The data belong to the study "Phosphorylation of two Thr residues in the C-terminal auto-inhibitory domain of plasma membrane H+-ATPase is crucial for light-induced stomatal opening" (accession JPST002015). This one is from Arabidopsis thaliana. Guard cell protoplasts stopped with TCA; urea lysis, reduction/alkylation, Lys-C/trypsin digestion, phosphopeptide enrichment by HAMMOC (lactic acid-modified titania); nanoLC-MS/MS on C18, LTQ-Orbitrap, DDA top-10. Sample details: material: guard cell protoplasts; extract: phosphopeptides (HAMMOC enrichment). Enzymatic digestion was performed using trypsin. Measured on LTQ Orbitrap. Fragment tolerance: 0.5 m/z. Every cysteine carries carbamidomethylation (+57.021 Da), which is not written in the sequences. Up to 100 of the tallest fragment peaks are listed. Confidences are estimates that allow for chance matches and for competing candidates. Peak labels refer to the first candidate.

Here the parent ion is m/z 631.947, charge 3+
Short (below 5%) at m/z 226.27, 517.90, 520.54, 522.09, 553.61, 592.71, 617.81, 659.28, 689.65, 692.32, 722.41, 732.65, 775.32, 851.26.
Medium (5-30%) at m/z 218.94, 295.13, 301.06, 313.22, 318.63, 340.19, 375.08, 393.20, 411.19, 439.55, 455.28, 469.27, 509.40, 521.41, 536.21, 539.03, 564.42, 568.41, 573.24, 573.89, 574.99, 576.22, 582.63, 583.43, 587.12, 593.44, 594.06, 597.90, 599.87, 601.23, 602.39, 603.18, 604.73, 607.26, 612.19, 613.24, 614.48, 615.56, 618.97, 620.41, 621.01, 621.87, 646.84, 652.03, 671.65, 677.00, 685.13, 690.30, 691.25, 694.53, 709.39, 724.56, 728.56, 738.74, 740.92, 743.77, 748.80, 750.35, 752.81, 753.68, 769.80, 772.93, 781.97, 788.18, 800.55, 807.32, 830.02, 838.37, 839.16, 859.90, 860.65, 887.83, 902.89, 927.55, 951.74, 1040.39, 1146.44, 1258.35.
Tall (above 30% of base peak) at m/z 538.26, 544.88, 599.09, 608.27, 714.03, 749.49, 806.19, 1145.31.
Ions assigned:
218.94,b2
313.22,y3-H3PO4
318.63,y5^2
375.08,y6^2
411.19,y3
522.09,y4-NH3
538.26,y5-H3PO4
544.88,y9^2
564.42,b10-H2O^2
573.24,b10^2
576.22,b5
599.09,parent-H3PO4^3
602.39,y10^2
691.25,b6
692.32,b6 iso1
724.56,y12^2
749.49,y6
750.35,y6 iso1
772.93,y13-H2O^2
781.97,y13^2
806.19,b7
807.32,b7 iso1
838.37,y14^2
1145.31,b10
1146.44,b10 iso1
1258.35,b11
Call: AFLDEDDPNQLPQS(+79.97)PK (99%)
PTMs: phosphorylation on S14; Chemical formula: C79H121N20O32P; Monoisotopic mass: 1892.8193 Da; Explained intensity: 39%; Bond coverage: 9 of 15; Neutral mass: 1892.819 Da